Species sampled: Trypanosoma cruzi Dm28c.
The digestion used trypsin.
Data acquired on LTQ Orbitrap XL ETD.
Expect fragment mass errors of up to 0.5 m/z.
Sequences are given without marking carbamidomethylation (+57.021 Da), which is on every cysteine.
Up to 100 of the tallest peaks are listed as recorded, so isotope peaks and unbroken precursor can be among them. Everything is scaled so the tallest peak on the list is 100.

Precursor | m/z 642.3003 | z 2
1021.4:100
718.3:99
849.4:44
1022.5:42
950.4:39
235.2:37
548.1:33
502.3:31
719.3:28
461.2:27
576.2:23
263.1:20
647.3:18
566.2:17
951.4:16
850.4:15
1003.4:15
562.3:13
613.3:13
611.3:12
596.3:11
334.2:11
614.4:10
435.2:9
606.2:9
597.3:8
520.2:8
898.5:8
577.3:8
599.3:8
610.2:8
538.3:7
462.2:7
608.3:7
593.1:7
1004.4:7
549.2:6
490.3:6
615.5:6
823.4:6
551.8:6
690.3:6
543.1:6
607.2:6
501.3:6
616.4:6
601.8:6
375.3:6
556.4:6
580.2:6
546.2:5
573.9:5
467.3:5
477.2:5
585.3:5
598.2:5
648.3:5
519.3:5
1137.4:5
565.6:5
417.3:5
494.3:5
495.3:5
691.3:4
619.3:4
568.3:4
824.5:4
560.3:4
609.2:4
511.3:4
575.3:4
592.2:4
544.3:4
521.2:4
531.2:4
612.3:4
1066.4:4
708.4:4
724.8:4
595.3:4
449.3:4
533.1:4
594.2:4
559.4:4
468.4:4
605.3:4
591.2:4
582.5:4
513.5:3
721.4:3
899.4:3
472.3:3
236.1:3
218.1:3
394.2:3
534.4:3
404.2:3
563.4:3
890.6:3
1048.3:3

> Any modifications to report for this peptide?
No modifications to list.

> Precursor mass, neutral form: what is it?
From (m/z − 1.00728) × 2 we get 1282.586 Da.

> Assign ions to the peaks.
218.1  y2
235.2  a2
263.1  b2
334.2  b3
404.2  y4
417.3  b4-H2O
435.2  b4
461.2  y5
462.2  y5 iso1
502.3  y11-H2O++
538.3  a5
548.1  b5-H2O
566.2  b5
576.2  y6
577.3  y6 iso1
619.3  b6-H2O
647.3  y7
648.3  y7 iso1
690.3  b7-H2O
708.4  b7
718.3  y8
719.3  y8 iso1
823.4  b8
849.4  y9
850.4  y9 iso1
950.4  y10
951.4  y10 iso1
1003.4  y11-H2O
1021.4  y11
1022.5  y11 iso1
1066.4  b11
1137.4  b12

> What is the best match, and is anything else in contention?
* YVATMAADGGEAK [0.99]

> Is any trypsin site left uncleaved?
No.

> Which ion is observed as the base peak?
m/z 1021.4 = y11; the last 11 residues (ATMAADGGEAK), charge 1+.